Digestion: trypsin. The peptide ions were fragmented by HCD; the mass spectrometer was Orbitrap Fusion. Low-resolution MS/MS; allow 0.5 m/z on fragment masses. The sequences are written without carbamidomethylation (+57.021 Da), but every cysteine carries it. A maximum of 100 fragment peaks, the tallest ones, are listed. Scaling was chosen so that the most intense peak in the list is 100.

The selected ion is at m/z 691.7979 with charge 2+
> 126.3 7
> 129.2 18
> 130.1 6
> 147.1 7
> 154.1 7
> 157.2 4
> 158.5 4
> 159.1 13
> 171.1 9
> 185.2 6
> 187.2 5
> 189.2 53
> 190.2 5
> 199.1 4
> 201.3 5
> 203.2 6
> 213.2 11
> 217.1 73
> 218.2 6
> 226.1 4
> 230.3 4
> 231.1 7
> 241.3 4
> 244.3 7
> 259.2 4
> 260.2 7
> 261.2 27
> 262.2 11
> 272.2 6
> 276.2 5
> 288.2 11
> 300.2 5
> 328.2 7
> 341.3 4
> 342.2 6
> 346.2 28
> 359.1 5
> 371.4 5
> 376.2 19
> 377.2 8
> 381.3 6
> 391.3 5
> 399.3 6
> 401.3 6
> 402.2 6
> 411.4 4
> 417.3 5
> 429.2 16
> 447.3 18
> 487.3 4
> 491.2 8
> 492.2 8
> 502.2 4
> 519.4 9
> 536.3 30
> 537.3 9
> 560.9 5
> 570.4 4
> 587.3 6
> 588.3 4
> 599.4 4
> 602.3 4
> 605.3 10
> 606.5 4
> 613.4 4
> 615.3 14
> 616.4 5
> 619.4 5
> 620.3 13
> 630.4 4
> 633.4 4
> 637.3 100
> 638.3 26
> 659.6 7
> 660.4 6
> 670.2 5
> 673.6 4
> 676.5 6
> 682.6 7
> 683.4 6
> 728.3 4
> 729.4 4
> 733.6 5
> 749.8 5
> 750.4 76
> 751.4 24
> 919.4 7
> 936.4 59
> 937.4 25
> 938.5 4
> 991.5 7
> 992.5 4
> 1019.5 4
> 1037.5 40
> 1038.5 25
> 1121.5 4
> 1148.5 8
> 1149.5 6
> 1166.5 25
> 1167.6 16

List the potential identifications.
1) SEETWITCDNK, 99%

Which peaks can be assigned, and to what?
  129.2 y1-H2O
  147.1 y1
  159.1 imm. W
  189.2 a2
  199.1 b2-H2O
  217.1 b2
  244.3 y2-NH3
  261.2 y2
  328.2 b3-H2O
  346.2 b3
  376.2 y3
  429.2 b4-H2O
  447.3 b4
  519.4 y8^2
  536.3 y4
  537.3 y4 isotope
  605.3 a5
  615.3 b5-H2O
  616.4 b5-H2O isotope
  619.4 y5-H2O
  620.3 y5-NH3
  633.4 b5
  637.3 y5
  638.3 y5 isotope
  728.3 b6-H2O
  750.4 y6
  751.4 y6 isotope
  919.4 y7-NH3
  936.4 y7
  937.4 y7 isotope
  1019.5 y8-H2O
  1037.5 y8
  1038.5 y8 isotope
  1148.5 y9-H2O
  1166.5 y9
  1167.6 y9 isotope

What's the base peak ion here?
That's y5 at m/z 637.3, in other words the last 5 residues (TCDNK), charge 1+.